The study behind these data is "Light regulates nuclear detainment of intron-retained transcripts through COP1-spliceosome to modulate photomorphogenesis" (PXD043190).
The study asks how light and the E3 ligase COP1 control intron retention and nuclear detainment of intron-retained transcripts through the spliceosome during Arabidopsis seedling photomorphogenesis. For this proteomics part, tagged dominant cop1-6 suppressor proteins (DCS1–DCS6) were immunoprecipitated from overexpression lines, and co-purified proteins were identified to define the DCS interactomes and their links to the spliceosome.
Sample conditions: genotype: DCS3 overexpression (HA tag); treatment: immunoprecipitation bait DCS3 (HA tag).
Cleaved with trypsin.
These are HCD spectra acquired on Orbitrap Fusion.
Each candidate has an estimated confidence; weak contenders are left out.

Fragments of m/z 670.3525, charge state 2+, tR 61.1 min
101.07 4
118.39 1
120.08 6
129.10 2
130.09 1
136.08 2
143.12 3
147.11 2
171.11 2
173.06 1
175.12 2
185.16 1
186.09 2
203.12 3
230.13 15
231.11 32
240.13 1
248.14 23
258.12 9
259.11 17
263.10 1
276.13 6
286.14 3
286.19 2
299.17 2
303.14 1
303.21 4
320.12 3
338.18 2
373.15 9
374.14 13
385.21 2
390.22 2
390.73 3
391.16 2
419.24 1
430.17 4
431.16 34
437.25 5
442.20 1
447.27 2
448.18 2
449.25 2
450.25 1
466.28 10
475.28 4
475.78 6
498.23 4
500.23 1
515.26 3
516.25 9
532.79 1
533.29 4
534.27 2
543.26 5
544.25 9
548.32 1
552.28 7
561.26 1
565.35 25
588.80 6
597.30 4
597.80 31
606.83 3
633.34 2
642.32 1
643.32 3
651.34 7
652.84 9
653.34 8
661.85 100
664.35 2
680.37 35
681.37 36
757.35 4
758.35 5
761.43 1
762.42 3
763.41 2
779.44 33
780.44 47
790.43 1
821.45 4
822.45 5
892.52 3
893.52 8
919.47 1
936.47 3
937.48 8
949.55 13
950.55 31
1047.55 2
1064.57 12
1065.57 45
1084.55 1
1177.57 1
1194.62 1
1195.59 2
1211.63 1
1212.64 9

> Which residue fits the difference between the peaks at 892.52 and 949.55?
The spacing comes out at 57.03. That corresponds to glycine (G), residue mass 57.02.

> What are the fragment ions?
147.11 -> y1 +K, 303.21 -> y2 +R, 466.28 -> y3 +Y, 565.35 -> y4 +V, 680.37 -> y5 +D, 779.44 -> y6 +V, 390.22 -> y6++, 892.52 -> y7 +L, 949.55 -> y8 +G, 475.28 -> y8++, 1064.57 -> y9 +D, 532.79 -> y9++, 276.13 -> b2 +QF, 391.16 -> b3 +D, 448.18 -> b4 +G, 561.26 -> b5 +L, 597.30 -> b10++, 129.10 -> y1-H2O, 130.09 -> y1-NH3, 286.19 -> y2-NH3, 449.25 -> y3-NH3, 548.32 -> y4-NH3, 761.43 -> y6-H2O, 762.42 -> y6-NH3, 1047.55 -> y9-NH3, 1194.62 -> y10-NH3, 258.12 -> b2-H2O, 259.11 -> b2-NH3, 373.15 -> b3-H2O, 374.14 -> b3-NH3, 430.17 -> b4-H2O, 431.16 -> b4-NH3, 543.26 -> b5-H2O, 642.32 -> b6-H2O, 757.35 -> b7-H2O, 101.07 -> a1, 248.14 -> a2, 143.12 -> int GL-CO, 171.11 -> int GL, 173.06 -> int DG, 263.10 -> int FD, 286.14 -> int DGL, 320.12 -> int FDG, 385.21 -> int DGLV, 419.24 -> int VYR, 534.27 -> int DVYR, 120.08 -> F immonium, 136.08 -> Y immonium

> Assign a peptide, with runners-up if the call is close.
1) QFDGLVDVYRK, 0.99

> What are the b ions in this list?
b2, b3, b4, b5 and b10.

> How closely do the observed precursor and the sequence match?
The theoretical value, m/z 670.3539, yields a relative error of -2.1 ppm.

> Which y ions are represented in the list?
y1, y2, y3, y4, y5, y6, y7, y8 and y9.